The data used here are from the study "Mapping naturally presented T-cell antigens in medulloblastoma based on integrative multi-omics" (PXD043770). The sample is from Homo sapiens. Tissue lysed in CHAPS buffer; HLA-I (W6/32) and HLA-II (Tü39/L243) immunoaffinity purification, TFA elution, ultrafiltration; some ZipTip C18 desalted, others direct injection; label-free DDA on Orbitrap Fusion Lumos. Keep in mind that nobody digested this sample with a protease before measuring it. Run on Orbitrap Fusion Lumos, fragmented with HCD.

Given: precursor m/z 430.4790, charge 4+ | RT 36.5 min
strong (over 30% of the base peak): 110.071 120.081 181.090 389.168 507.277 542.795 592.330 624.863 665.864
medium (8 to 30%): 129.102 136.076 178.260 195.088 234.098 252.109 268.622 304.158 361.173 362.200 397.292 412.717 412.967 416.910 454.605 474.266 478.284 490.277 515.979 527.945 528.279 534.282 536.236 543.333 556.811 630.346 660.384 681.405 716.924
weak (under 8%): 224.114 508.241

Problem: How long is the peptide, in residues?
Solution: It contains 15 residues.

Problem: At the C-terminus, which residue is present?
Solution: A, alanine.

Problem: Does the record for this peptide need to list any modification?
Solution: No, none to report.

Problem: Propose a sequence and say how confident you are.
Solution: HGGHFVHMRGLPFRA (prob. 90%)

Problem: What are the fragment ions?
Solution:
- immonium H, 110.071
- immonium F, 120.081
- b_2, 195.088
- a_3, 224.114
- b_3-H2O, 234.098
- b_3, 252.109
- b_5++, 268.622
- a_4, 361.173
- y_9+++, 362.200
- b_4, 389.168
- y_8++, 474.266
- y_4, 490.277
- a_5, 508.241
- y_14+++, 527.945
- y_14+++ 13C, 528.279
- y_9-NH3++, 534.282
- b_5, 536.236
- y_9++, 542.795
- y_10++, 592.330
- y_6, 660.384
- y_11++, 665.864

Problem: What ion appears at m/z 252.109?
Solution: The peak at m/z 252.109 is assigned to b_3, which represents the first 3 residues (HGG), charge 1+.

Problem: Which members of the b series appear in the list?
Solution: b2, b3, b4 and b5.

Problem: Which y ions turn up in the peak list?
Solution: y4, y6, y8, y9, y10, y11 and y14.